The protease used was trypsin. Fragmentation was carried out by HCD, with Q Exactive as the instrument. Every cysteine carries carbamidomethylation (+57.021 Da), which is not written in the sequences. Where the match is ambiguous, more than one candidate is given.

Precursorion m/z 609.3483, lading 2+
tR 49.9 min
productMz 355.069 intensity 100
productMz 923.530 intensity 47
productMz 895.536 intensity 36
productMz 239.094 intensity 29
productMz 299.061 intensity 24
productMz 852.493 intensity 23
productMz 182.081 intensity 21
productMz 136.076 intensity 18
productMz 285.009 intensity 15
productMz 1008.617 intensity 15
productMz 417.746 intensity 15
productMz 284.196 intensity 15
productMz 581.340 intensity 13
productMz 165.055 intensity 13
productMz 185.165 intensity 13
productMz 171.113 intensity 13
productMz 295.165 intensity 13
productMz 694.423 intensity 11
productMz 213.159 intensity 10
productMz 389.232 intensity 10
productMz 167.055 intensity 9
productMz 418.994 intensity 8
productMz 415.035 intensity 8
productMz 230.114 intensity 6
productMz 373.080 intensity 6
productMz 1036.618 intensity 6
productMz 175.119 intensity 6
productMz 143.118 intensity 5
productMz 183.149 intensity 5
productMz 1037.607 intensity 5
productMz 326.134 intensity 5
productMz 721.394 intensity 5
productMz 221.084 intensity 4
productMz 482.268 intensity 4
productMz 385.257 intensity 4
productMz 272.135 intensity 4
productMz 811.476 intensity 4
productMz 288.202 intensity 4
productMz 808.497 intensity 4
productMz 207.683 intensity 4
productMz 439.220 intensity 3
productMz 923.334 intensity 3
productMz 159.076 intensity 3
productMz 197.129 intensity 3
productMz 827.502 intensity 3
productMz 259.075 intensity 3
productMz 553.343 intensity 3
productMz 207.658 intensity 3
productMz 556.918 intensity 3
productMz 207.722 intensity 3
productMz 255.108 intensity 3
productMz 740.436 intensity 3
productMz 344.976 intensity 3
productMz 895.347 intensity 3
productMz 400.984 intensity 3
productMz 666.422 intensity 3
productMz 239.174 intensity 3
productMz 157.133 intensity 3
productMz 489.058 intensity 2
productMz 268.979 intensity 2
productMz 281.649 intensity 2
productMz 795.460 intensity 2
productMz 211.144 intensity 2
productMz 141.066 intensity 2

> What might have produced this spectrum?
DRPIVLTGALY (99%)

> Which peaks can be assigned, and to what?
imm Y: 136.076
y1: 182.081
TGA internal: 230.114
b2-NH3: 255.108
b2: 272.135
y2: 295.165
b7-H2O²⁺: 389.232
b8-H2O²⁺: 417.746
b4: 482.268
a5: 553.343
b5: 581.340
b6: 694.423
b8: 852.493
a9: 895.536
b9: 923.530
a10: 1008.617
b10: 1036.618

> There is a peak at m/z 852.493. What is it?
The peak at m/z 852.493 is b8: the first 8 residues (DRPIVLTG), charge 1+.

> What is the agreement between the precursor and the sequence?
Theory gives m/z 609.3481; the error is then +0.4 ppm.

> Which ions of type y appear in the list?
y1 and y2.

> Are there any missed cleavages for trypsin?
Missed sites: 0.